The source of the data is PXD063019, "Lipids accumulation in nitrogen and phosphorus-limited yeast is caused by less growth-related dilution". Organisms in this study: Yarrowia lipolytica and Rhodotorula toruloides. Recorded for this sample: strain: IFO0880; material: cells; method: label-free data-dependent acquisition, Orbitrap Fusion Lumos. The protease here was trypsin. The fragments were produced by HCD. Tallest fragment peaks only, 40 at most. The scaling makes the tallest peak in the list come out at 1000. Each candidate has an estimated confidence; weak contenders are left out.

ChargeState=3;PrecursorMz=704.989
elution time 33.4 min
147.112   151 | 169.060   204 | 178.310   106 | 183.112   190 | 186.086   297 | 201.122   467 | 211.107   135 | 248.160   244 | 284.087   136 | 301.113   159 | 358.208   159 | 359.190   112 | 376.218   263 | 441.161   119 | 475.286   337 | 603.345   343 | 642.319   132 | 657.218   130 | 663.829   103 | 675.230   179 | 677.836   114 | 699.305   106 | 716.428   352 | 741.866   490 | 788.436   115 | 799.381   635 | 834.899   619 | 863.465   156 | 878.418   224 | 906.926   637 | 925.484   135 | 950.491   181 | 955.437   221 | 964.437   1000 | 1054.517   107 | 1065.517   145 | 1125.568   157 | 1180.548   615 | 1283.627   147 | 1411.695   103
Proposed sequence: GQDGSADAGASAAEHAAAASGAAAK
Probability: 99%
Not ruled out: n/a
Modifications: none; Matched intensity: 62%; Backbone bonds with an ion: 14 of 24; Measured neutral mass: 2111.945 Da
Peaks accounted for:
y(1)	147.11
y(10)	788.44
y(11)	925.48
y(12)	1054.52
y(13)	1125.57
y(15)	1283.63
y(15)++	642.32
y(16)++	677.84
y(17)	1411.70
y(18)++	741.87
y(19)++	799.38
y(20)++	834.90
y(21)++	878.42
y(22)++	906.93
y(23)++	964.44
b(2)	186.09
b(3)	301.11
y(2)-NH3	201.12
y(23)-H2O++	955.44
b(2)-NH3	169.06
b(3)-NH3	284.09
p-NH3+++	699.31
Apparently also in the isolation window: EVDDSM[Oxidation]LQVQTK, charge 2, m/z 704.83; its peaks: y(2) 248.16, y(3) 376.22, y(4) 475.29, y(5) 603.35, y(6) 716.43, y(7) 863.47, y(8) 950.49, y(9) 1065.52, y(10) 1180.55